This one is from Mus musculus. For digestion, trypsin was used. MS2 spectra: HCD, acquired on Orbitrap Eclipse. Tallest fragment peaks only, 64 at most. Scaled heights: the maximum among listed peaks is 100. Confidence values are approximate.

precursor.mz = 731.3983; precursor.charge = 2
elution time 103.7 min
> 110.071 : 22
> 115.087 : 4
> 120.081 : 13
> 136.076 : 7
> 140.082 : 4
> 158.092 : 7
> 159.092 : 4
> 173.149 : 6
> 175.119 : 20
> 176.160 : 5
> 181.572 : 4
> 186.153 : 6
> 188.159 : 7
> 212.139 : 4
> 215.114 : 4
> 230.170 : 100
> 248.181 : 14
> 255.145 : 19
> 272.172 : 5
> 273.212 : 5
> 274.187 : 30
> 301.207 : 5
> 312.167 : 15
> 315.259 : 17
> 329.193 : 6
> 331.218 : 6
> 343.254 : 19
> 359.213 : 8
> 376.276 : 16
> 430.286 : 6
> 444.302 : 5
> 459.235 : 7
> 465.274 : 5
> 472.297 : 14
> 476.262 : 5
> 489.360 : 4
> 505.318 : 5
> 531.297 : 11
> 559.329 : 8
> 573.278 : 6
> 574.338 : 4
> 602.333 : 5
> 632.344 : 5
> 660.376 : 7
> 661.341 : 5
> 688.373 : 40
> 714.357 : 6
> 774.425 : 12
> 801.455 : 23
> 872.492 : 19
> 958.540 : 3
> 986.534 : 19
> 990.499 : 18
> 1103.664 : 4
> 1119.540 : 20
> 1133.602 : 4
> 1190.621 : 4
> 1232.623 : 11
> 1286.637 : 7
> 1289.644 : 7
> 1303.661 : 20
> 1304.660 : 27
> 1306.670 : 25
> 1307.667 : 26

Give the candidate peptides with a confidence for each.
[TMT6plex]-LESELANFGPR
Reliability: 0.99

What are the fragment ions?
| m/z | ion |
|---|---|
| 175.119 | y1 |
| 272.172 | y2 |
| 329.193 | y3 |
| 476.262 | y4 |
| 661.341 | y6 |
| 774.425 | y7 |
| 990.499 | y9 |
| 1119.540 | y10 |
| 343.254 | b1 |
| 472.297 | b2 |
| 559.329 | b3 |
| 688.373 | b4 |
| 801.455 | b5 |
| 872.492 | b6 |
| 986.534 | b7 |
| 1133.602 | b8 |
| 1190.621 | b9 |
| 158.092 | y1-17 |
| 255.145 | y2-17 |
| 312.167 | y3-17 |
| 459.235 | y4-17 |
| 573.278 | y5-17 |
| 315.259 | a1 |
| 444.302 | a2 |
| 660.376 | a4 |
| 958.540 | a7 |
| 120.081 | imm F |
| 230.170 | whole tag |

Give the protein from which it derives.
Structural maintenance of chromosomes protein 1A (Smc1a, Q9CU62), residues 737 to 747.

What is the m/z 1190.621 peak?
m/z 1190.621: b9, the first 9 residues (LESELANFG), charge 1+.

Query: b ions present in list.
b1, b2, b3, b4, b5, b6, b7, b8 and b9.